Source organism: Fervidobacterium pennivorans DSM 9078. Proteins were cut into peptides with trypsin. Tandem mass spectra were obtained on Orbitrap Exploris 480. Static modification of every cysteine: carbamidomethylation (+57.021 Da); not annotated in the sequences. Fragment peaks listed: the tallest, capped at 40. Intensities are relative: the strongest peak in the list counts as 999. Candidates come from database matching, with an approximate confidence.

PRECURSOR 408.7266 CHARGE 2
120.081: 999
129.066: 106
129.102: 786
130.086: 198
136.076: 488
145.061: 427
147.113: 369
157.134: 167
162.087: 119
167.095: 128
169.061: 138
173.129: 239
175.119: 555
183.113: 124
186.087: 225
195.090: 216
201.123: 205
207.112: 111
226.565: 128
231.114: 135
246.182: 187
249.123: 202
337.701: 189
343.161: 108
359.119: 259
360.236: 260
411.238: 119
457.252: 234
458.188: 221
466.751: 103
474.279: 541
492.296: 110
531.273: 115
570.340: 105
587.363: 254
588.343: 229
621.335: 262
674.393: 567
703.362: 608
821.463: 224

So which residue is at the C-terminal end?
Lysine, i.e. K.

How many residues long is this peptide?
It contains 7 residues.

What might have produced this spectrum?
LDENVVK [0.95]

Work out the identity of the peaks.
129.102 [y1-H2O], 703.362 [y6], 147.113 [y1], 588.343 [y5], 201.123 [a2], 130.086 [y1-NH3], 246.182 [y2]

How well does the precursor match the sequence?
Error in ppm: -0.3 (calculated m/z 408.7267).

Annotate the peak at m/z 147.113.
You are looking at y1 at m/z 147.113, which corresponds to the last residue (K), charge 1+.

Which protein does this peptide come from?
ABC-type dipeptide transport system, periplasmic component (Ferpe_1837, H9UEE5), residues 517 to 523.

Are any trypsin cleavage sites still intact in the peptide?
The peptide contains none.